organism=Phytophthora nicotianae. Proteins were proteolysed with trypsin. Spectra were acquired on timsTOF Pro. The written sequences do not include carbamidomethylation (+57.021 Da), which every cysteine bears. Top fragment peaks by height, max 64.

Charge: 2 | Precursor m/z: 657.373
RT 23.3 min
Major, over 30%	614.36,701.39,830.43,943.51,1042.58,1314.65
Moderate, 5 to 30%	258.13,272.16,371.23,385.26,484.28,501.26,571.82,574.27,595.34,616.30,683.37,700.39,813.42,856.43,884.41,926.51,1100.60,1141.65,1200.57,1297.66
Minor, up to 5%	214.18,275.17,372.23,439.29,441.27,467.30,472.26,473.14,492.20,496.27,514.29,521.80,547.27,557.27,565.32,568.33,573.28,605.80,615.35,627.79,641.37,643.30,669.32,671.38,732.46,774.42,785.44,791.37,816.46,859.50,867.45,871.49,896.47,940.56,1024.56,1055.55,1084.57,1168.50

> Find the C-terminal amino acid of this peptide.
Lysine (K)

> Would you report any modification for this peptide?
None.

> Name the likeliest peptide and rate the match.
  TAVVLESPELQK: confident

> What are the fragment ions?
272.16 b_3 | 275.17 y_2 | 371.23 b_4 | 472.26 y_8²⁺ | 521.80 y_9²⁺ | 595.34 b_6-H2O | 614.36 y_5 | 683.37 y_6-H2O | 700.39 b_7 | 701.39 y_6 | 830.43 y_7 | 926.51 b_9 | 943.51 y_8 | 1024.56 y_9-H2O | 1042.58 y_9 | 1141.65 y_10

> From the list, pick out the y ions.
y2, y5, y6, y7, y8, y9 and y10.

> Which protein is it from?
Dolichyl-diphosphooligosaccharide--protein glycosyltransferase 48 kDa subunit (AM587_10008286, A0A0W8DG66), residues 24 to 35 (shared; other genes: 3).

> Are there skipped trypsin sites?
Missed cleavages: none.

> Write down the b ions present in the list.
b3, b4, b7 and b9.